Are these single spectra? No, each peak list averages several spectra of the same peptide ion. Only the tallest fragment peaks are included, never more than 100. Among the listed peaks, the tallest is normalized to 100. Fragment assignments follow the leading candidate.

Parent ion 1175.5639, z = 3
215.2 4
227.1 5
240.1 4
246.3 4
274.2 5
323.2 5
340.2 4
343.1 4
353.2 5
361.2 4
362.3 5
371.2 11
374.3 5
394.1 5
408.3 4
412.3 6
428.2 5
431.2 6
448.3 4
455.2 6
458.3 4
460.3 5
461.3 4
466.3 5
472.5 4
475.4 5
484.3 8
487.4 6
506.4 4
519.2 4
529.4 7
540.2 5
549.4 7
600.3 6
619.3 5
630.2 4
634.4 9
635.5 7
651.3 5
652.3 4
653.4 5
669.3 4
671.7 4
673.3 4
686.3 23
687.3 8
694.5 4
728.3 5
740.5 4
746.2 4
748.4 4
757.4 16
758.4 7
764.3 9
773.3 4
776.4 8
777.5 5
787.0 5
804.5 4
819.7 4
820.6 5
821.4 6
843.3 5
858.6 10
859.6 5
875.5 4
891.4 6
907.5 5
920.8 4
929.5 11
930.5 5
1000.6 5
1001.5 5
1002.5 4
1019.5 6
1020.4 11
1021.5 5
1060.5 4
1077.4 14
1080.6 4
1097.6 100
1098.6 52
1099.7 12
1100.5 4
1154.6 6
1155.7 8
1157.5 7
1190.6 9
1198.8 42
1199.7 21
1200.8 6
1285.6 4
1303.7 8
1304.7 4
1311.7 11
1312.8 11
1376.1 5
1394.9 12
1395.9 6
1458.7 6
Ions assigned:
ion	m/z
y4	460.3
y6 +PE	686.3
y7 +A	757.4
y8 +T	858.6
y9 +A	929.5
y10 +A	1000.6
y11 +P	1097.6
y12 +T	1198.8
y13 +I	1311.7
y14 +M[Oxidation]	1458.7
b2 +LC[Carbamidomethyl]	274.2
b3 +S	361.2
b4 +S	448.3
b7 +STQ	764.3
b10 +PAS	1019.5
y6-NH3	669.3
y11-NH3	1080.6
b3-H2O	343.1
b10-H2O	1001.5
y6 M+1	687.3
y7 M+1	758.4
y8 M+1	859.6
y9 M+1	930.5
y11 M+1	1098.6
y12 M+1	1199.7
y13 M+1	1312.8
Suggested sequence: LC[Carbamidomethyl]SSSTQPASDIYEDEGILM[Oxidation]ITPAATAPELTAR
Posterior probability: 99%
Formula: C149H242N38O56S2 | Monoisotopic mass: 3523.6698 Da | Matched intensity: 48% | Protein's organism: Escherichia coli | Stretches of unproven order: L1-C2, S5-Q7, P8-S10, D11-L19, P28-E29, L30-R33

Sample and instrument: Sample from Escherichia coli. The spectra were recorded with HCD fragmentation. MS2 resolution: low (0.5 m/z tolerance).